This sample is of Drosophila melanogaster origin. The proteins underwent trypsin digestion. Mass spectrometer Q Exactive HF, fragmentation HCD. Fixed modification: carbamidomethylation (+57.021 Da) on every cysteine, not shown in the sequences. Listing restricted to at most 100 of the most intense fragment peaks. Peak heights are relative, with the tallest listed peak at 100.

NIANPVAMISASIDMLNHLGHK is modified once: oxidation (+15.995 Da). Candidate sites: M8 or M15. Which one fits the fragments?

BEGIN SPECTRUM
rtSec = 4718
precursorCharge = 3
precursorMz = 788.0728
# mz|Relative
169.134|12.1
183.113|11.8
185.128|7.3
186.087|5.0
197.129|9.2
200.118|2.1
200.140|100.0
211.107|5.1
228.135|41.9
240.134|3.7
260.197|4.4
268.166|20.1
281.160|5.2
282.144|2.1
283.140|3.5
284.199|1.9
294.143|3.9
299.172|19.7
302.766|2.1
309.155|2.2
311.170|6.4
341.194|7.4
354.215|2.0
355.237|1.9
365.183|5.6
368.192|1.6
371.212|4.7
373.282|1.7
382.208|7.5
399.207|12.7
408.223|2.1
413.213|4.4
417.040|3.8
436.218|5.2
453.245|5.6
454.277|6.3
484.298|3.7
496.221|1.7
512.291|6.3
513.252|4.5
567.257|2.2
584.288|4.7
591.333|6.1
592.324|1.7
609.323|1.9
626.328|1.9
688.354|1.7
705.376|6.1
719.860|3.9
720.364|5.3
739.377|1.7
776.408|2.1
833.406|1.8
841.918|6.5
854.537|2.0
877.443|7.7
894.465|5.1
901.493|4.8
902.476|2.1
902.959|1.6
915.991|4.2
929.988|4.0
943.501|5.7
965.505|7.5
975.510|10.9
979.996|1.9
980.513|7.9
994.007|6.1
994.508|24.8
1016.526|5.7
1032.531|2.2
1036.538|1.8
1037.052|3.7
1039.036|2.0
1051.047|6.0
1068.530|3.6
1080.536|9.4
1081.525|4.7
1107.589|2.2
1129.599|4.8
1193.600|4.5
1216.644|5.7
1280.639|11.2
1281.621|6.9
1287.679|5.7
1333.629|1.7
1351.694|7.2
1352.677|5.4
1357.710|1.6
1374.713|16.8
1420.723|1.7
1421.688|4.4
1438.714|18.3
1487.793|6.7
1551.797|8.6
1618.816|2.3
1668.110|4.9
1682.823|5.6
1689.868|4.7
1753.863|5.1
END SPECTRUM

M15 is the modified position, so the peptide reads NIANPVAMISASIDM[Oxidation]LNHLGHK. Looking at y11 at 1280.639, y13 at 1438.714 and y14 at 1551.797, the match is with M15, not with M8.

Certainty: firm, 99%
Labelled peaks: 341.194: y3, 454.277: y4, 591.333: y5, 705.376: y6, 965.505: y8, 1080.536: y9, 1193.600: y10, 1280.639: y11, 1351.694: y12, 1438.714: y13, 719.860: y13^2, 1551.797: y14, 776.408: y14^2, 1682.823: y15, 841.918: y15^2, 1753.863: y16, 877.443: y16^2, 975.510: y18^2, 1032.531: y19^2, 228.135: b2, 299.172: b3, 413.213: b4, 688.354: y6-NH3, 1016.526: y9-CH4SO, 1216.644: y11-CH4SO, 1287.679: y12-CH4SO, 1374.713: y13-CH4SO, 1420.723: y13-H2O, 1421.688: y13-NH3, 1487.793: y14-CH4SO, 833.406: y15-NH3^2, 1689.868: y16-CH4SO, 943.501: y18-CH4SO^2, 211.107: b2-NH3, 281.160: b3-H2O, 282.144: b3-NH3, 994.508: b10-NH3, 200.140: a2, 169.134: PV-CO internal, 185.128: IA internal, 186.087: AN internal, 197.129: PV internal, 268.166: PVA internal, 283.140: ANP internal, 311.170: NPV internal, 382.208: ANPV internal, 399.207: PVAM internal, 512.291: PVAMI internal, 720.364: y13^2 13C